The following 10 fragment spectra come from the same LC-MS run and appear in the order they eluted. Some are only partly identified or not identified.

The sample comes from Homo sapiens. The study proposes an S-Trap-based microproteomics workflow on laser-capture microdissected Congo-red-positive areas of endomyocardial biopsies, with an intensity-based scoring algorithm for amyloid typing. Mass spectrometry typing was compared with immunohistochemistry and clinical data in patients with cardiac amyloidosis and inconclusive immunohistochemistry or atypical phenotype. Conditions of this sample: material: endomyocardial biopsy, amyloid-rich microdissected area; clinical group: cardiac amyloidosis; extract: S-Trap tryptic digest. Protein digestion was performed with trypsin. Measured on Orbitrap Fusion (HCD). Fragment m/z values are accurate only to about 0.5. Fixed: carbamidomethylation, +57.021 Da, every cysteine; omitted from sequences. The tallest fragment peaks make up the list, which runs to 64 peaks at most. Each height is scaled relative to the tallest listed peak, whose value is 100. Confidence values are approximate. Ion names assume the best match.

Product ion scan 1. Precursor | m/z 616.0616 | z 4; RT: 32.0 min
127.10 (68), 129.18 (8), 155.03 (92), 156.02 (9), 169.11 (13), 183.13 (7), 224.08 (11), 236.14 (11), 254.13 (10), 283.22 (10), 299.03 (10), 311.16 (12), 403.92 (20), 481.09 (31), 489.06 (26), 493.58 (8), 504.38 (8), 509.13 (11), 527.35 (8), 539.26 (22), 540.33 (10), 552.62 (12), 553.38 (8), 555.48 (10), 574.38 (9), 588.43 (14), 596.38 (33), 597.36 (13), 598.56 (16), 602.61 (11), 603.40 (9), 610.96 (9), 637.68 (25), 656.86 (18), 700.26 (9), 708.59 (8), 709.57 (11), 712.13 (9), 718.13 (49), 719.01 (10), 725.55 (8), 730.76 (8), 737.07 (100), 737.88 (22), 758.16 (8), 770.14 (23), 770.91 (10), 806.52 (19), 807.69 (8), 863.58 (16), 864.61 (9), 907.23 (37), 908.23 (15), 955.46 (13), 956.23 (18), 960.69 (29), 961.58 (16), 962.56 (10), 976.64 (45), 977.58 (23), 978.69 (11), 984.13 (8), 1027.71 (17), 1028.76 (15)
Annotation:
539.26  y5
596.38  y6 +G
709.57  y7 +I
806.52  y8 +P
403.92  y8++
863.58  y9 +G
960.69  y10 +P
481.09  y10++
758.16  y16++
907.23  y19++ +P[+15.9949]GK
955.46  y20++ +P
637.68  y20+++
984.13  y21++ +G
1027.71  y22++ +S
718.13  y23+++ +P
737.07  y24+++ +G
155.03  b2 +GP
254.13  b3 +V
610.96  b14++
236.14  b3-H2O
127.10  a2
311.16  b4 or y3-H2O
540.33  y5 iso1
597.36  y6 iso1
807.69  y8 iso1
864.61  y9 iso1
961.58  y10 iso1
Best candidate: GPVGPSGPP[+15.9949]GKDGTSGHPGPIGPP[+15.9949]GPR
Confidence in the match: 40%
Other contenders: GPVGPSGPPGKDGTSGHP[+15.9949]GPIGPP[+15.9949]GPR (confidence 25%)
Measured neutral mass: 2460.217 Da

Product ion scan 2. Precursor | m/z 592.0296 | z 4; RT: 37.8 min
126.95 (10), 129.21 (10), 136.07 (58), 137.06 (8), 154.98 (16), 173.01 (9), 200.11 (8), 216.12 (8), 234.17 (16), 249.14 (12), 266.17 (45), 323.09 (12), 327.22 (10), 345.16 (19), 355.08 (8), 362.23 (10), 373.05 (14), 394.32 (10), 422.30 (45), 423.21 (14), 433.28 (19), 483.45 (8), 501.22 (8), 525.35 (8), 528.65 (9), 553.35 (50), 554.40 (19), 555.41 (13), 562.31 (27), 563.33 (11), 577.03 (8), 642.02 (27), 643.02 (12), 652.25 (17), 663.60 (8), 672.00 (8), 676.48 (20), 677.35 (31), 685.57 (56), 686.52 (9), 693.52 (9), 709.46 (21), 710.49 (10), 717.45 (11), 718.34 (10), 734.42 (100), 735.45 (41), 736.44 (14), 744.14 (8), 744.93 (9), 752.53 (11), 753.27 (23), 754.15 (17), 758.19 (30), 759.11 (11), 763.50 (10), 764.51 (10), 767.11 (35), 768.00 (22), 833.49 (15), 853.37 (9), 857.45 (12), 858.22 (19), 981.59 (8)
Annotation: none
Best candidate: unassigned
Measured neutral mass: 2364.089 Da

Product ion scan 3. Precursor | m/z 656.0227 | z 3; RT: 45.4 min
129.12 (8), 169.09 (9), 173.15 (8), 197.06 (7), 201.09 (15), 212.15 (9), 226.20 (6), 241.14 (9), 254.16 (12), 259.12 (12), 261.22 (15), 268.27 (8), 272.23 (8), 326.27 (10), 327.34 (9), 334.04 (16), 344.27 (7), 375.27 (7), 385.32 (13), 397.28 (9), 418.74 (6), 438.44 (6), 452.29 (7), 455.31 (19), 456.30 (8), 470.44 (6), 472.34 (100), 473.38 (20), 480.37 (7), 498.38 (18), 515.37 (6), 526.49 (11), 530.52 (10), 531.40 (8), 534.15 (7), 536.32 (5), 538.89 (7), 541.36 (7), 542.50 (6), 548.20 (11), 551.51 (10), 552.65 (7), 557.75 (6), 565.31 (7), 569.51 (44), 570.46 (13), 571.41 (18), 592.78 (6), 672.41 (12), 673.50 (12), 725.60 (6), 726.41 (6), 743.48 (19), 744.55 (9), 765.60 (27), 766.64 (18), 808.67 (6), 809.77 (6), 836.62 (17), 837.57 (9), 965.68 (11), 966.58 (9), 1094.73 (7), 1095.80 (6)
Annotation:
261.22  y2 +NK
375.27  y3 +N
472.34  y4 +P
571.41  y5 +V
672.41  y6 +T
743.48  y7 +A
272.23  b2 +EK[+14.0157]
385.32  b3 +L
498.38  b4 +I
569.51  b5 +A
334.04  b6++ +P
765.60  b7 +V
836.62  b8 +A
965.68  b9 +E
1094.73  b10 +E
548.20  b10++
129.12  y1-H2O
455.31  y4-NH3
254.16  b2-H2O
480.37  b4-H2O
551.51  b5-H2O
538.89  b10-H2O++
470.44  a4
473.38  y4 iso1
570.46  b5 iso1
744.55  y7 iso1
837.57  b8 iso1
1095.80  b10 iso1
Best candidate: EK[+14.0157]LIAPVAEEEATVPNNK
Confidence in the match: 75%
Other contenders: E[+14.0157]KLIAPVAEEEATVPNNK (confidence 10%)
Measured neutral mass: 1965.046 Da

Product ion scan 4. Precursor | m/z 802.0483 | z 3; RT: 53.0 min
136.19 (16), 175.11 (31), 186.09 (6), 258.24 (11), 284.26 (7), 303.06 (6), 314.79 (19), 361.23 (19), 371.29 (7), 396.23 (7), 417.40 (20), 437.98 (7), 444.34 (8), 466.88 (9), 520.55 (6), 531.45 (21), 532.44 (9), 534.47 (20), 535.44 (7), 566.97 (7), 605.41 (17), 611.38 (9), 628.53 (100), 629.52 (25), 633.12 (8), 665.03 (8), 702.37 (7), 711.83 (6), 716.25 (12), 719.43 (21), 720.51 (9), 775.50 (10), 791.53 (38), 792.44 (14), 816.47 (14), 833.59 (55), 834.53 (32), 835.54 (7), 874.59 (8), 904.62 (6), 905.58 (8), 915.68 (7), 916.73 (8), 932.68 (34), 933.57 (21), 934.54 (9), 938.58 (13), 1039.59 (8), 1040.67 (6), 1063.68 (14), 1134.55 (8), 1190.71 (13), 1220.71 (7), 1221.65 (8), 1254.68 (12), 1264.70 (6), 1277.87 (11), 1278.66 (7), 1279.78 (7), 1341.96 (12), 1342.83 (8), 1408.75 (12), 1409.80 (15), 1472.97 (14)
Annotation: none
Best candidate: unassigned
Measured neutral mass: 2403.123 Da

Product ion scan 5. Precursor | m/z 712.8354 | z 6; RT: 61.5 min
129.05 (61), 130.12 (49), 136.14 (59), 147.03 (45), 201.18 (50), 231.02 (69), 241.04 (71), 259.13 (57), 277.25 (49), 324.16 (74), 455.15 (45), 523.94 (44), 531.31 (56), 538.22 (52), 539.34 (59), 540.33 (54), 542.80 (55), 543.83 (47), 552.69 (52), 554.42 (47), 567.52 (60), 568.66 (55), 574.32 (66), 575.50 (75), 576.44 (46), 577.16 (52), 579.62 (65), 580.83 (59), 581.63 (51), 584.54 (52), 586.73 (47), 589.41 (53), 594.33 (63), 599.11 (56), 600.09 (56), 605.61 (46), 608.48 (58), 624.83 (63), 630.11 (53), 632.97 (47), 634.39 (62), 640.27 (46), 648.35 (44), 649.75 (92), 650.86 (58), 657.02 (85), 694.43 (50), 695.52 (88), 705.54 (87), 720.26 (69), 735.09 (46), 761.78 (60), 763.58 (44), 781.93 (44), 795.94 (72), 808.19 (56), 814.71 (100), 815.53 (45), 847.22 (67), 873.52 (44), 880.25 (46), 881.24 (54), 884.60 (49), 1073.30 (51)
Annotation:
695.52  y6
324.16  b2 +WH
554.42  b9++
1073.30  b18++
136.14  imm(Y)
Best candidate: WHQGPQHVHHGLVDEEEEEEEITVQFGHYVASHQPR via the M+1 peak
Confidence in the match: 30%
Other contenders: none
Measured neutral mass: 4270.969 Da (M+1 peak)

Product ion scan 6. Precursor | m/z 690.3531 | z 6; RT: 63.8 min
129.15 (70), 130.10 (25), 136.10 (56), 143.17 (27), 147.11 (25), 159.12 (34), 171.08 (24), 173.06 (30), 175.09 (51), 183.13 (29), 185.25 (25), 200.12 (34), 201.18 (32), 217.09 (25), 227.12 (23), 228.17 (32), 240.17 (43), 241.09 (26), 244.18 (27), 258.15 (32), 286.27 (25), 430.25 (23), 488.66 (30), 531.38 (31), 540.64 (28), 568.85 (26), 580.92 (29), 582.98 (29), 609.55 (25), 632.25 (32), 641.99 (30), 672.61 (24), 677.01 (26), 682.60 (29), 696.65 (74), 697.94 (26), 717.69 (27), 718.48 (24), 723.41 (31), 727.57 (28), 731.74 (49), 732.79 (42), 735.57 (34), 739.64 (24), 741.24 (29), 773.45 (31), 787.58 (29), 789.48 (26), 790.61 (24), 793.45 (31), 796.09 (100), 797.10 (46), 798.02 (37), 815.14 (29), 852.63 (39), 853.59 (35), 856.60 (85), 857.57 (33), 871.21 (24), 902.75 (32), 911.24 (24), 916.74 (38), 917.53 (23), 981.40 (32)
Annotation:
175.09  y1 +R
430.25  y4 +AAL
531.38  y5 +T
856.60  y8 +PDL
911.24  y16++
228.17  b2 +KV
183.13  b3++ +H
632.25  b10++
696.65  b11++ +Q
796.09  b13++ +AQ
852.63  b14++ +L
916.74  b15++ +Q
200.12  a2
857.57  y8 iso1
Best candidate: KVHEEEIRELQAQLQEQQVQVEMDM[+15.9949]SKPDLTAALR via the M+1 peak
Confidence in the match: 70%
Other contenders: KVHEEEIRELQAQLQEQQVQVEM[+15.9949]DMSKPDLTAALR via the M+1 peak (confidence 25%)
Measured neutral mass: 4136.075 Da (M+1 peak)

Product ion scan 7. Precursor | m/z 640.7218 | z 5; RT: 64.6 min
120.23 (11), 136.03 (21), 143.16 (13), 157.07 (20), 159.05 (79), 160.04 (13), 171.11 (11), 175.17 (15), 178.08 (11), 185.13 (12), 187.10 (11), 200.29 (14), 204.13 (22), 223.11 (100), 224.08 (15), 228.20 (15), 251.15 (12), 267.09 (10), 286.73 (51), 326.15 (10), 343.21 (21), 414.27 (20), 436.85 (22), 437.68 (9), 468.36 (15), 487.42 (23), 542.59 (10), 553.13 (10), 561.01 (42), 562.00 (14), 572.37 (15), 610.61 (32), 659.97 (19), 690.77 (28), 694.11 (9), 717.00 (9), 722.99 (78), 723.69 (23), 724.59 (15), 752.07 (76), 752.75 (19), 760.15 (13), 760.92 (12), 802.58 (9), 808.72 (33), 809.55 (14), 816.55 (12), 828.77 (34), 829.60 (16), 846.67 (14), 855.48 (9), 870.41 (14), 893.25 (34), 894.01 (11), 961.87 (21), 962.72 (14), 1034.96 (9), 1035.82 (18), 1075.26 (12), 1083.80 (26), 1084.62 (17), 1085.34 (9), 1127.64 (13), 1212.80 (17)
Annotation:
175.17  y1 +R
572.37  y5
286.73  y5++
487.42  y9++
561.01  y10++ +F
610.61  y11++ +V
659.97  y12++ +V
760.15  y14++ +AE
828.77  y15++ +H
893.25  y16++ +E
961.87  y17++ +H
1034.96  y18++ +F
1083.80  y19++ +P
722.99  y19+++
752.07  y20+++ +S
808.72  y22+++ +GI
251.15  b2 +SY
157.07  y1-H2O
468.36  y4-NH3
855.48  y8-NH3
223.11  a2
120.23  imm(F)
136.03  imm(Y)
159.05  imm(W)
Best candidate: SYWK[+27.9949]ALGISPFHEHAEVVFTANDSGPRR
Confidence in the match: 70%
Other contenders: SYWKALGIS[+27.9949]PFHEHAEVVFTANDSGPRR (confidence 5%); [+27.9949]-SYWKALGISPFHEHAEVVFTANDSGPRR (confidence 5%)
Measured neutral mass: 3198.573 Da

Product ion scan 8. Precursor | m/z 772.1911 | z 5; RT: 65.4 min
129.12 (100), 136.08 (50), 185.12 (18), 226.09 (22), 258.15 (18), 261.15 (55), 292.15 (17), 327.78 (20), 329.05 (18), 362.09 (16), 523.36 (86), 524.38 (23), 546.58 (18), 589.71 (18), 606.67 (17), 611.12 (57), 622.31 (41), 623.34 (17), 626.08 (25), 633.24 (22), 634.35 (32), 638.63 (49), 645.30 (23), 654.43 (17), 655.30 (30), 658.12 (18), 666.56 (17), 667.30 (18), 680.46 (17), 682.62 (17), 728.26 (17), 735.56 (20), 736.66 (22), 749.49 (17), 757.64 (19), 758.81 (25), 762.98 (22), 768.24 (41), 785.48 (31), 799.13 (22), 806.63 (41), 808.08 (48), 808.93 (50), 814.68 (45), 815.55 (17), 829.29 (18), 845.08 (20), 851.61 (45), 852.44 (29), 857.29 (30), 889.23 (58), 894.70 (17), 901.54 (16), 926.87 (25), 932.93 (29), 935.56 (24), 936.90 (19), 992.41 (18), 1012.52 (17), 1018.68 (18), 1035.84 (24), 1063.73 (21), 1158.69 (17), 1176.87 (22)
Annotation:
261.15  y2 +NK
523.36  y4 +FD
622.31  y5 +V
735.56  y6 +L
806.63  y7 +A
935.56  y8 +E
1063.73  y9 +Q
1176.87  y10 +I
292.15  b2 +QY
785.48  b6
1012.52  b8 +IN
129.12  y1-H2O
654.43  b5-H2O
655.30  b5-NH3
1158.69  y10-H2O or b9-NH3
136.08  imm(Y)
524.38  y4 iso1
623.34  y5 iso1
Best candidate: QYEHNIINYKN[+0.9840]NIDKLEGDHQLIQEALVFDNK
Confidence in the match: 30%
Other contenders: QYEHNIINYKNN[+0.9840]IDKLEGDHQLIQEALVFDNK (confidence 25%); QYEHNIINYKNNIDKLEGDHQLIQEALVFDNK via the M+1 peak (confidence 15%); QYEHNIIN[+0.9840]YKNNIDKLEGDHQLIQEALVFDNK (confidence 10%)
Measured neutral mass: 3855.919 Da

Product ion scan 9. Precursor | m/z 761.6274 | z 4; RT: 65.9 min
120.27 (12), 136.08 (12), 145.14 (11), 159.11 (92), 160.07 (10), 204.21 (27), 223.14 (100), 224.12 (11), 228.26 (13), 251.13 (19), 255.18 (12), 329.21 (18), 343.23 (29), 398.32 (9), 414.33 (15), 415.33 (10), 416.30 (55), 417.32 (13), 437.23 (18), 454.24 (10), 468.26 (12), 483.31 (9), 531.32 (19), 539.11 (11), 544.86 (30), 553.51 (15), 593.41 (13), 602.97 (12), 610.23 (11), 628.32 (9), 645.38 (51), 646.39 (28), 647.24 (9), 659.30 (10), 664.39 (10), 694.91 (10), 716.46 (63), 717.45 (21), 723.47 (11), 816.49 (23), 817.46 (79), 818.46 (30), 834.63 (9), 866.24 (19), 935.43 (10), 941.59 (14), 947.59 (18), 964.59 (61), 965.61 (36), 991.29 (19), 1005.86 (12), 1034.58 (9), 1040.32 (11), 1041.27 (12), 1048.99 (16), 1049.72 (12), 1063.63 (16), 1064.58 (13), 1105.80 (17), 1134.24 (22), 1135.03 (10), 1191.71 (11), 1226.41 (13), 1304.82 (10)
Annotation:
329.21  y3 +GPR
416.30  y4 +S
531.32  y5 +D
645.38  y6 +N
716.46  y7 +A
817.46  y8 +T
964.59  y9 +F
1063.63  y10 +V
1005.86  y18++
1048.99  y19++ +S
1105.80  y20++ +I
1134.24  y21++ +G
1226.41  y23++ +AL
251.13  b2 +SY
437.23  b3 +W
593.41  b4 +K[+27.9949]
664.39  b5 +A
834.63  b7 +LG
947.59  b8 +I
1034.58  b9 +S
941.59  b16++
991.29  b17++ +V
255.18  y2-NH3
398.32  y4-H2O
816.49  b7-H2O
223.14  a2
628.32  y6-NH3 or b16+++
120.27  imm(F)
136.08  imm(Y)
159.11  imm(W)
417.32  y4 iso1
717.45  y7 iso1
818.46  y8 iso1
965.61  y9 iso1
1064.58  y10 iso1
Best candidate: SYWK[+27.9949]ALGISPFHEHAEVVFTANDSGPR
Confidence in the match: 85%
Other contenders: none
Modifications: formylation on K4 | Measured neutral mass: 3042.480 Da

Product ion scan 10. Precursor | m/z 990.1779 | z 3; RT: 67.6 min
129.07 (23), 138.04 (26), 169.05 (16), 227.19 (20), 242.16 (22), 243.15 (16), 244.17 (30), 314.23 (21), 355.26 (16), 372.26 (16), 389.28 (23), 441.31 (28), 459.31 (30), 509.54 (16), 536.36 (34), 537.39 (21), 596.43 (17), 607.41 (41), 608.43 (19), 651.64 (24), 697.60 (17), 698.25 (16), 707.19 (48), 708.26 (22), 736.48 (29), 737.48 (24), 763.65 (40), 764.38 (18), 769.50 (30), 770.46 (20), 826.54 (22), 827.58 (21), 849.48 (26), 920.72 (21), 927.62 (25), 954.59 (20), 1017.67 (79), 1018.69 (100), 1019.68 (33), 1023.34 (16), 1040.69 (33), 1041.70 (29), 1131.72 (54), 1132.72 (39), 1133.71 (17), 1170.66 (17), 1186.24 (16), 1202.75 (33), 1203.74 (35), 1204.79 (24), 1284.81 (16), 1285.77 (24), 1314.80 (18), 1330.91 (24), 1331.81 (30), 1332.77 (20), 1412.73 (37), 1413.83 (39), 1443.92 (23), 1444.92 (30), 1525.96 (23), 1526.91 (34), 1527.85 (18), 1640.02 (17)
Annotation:
389.28  y4
536.36  y5 +F
607.41  y6 +A
736.48  y7 +E
849.48  y8 +L
920.72  y9 +A
1017.67  y10 +P
1131.72  y11 +N
1202.75  y12 +A
1330.91  y13 +Q
1443.92  y14 +I
244.17  b2 +KD
372.26  b3 +Q
459.31  b4 +S
769.50  b7 +PGK[+27.9949]
826.54  b8 +G
927.62  b9 +T
1040.69  b10 +L
1284.81  b12 +ED
1412.73  b13 +Q
707.19  b13++
1525.96  b14 +I
763.65  b14++
651.64  b18+++
314.23  y3-H2O
227.19  b2-NH3
355.26  b3-NH3
441.31  b4-H2O
596.43  b6-NH3
509.54  y10++ or b14+++
608.43  y6 iso1
1132.72  y11 iso1
1413.83  b13 iso1
Best candidate: KDQSPGK[+27.9949]GTLEDQIIQANPALEAFGNAK
Confidence in the match: 90%
Other contenders: none
Modifications: formylation on K7 | Measured neutral mass: 2967.512 Da